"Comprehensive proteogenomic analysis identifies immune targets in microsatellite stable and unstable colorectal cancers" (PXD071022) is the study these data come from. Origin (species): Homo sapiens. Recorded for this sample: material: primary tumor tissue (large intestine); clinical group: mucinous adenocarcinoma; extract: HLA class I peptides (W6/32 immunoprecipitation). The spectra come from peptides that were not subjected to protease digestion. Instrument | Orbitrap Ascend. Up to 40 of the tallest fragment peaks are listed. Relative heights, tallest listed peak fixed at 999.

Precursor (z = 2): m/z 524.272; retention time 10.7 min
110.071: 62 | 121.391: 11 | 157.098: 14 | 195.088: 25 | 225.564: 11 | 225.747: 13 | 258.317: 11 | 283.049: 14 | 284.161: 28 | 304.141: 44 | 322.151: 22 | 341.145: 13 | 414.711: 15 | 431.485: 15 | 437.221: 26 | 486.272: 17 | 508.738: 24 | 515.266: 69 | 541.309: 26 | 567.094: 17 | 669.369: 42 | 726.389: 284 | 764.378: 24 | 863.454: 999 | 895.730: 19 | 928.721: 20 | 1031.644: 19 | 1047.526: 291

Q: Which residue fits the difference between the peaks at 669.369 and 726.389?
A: The gap amounts to 57.020; the matching residue is glycine (G) at residue mass 57.021.

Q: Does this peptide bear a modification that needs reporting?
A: None to report.

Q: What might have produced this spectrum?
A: SPHGQTRPPA
Estimated probability: 0.99

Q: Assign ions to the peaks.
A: 110.071 -> imm H, 157.098 -> a2, 195.088 -> internal-HG, 284.161 -> y3, 304.141 -> b3-H2O, 322.151 -> b3, 515.266 -> precursor-H2O^2, 541.309 -> y5, 669.369 -> y6, 726.389 -> y7, 764.378 -> b7, 863.454 -> y8

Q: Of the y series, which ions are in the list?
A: y3, y5, y6, y7 and y8.

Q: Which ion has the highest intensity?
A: Peak at m/z 863.454, assigned y8: the last 8 residues (HGQTRPPA), charge 1+.

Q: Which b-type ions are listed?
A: b3 and b7.